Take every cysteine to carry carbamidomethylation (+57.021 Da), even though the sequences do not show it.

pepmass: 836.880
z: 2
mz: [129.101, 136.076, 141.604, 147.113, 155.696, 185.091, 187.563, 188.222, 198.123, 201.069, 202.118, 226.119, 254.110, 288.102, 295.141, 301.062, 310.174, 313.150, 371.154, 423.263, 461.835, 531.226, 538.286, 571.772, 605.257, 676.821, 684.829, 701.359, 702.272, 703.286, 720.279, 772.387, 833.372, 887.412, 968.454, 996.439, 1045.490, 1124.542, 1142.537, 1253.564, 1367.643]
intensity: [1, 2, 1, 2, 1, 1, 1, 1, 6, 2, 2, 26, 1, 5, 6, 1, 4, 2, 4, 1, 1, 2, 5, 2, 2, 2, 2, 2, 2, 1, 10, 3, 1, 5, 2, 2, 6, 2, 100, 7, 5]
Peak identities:
  147.113 y1
  310.174 y2
  423.263 y3
  538.286 y4
  701.359 y5
  772.387 y6
  887.412 y7
  1045.490 y9
  1142.537 y10
  571.772 y10++
  1367.643 y12
  531.226 b5
  129.101 y1-H2O
  1124.542 y10-H2O
  1253.564 y11-NH3
  201.069 b2-H2O
  288.102 b3-H2O
  185.091 internal SP
  198.123 internal PQ-CO
  226.119 internal PQ
  295.141 internal SPQ-H2O
  313.150 internal SPQ
  371.154 internal PGTD
  605.257 internal PGTDAY
  136.076 immonium Y
Best match: MSSPQPGTDAYDLYK
Reliability: high
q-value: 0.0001
Source protein: Protein wings apart-like isoform X1 (LOC113496351, A0A7E5VST7)
Protein positions: 355-369
Organism: Trichoplusia ni
Measured neutral mass: 1671.745 Da
Stretches of unproven order: M1-S3, P4-Q5, G7-T8

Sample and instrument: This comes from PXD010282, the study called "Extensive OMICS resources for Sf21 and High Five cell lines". Species in the dataset: Spodoptera frugiperda and Trichoplusia ni. Experimental condition: strain: High Five; material: cells; extract: tryptic peptides, high pH reversed-phase prefractionated; method: MaxQuant Andromeda peak list, HCD FTMS. The protease used was trypsin. The peak lists were processed by MaxQuant, which moves fragments of known charge to their 1+ m/z.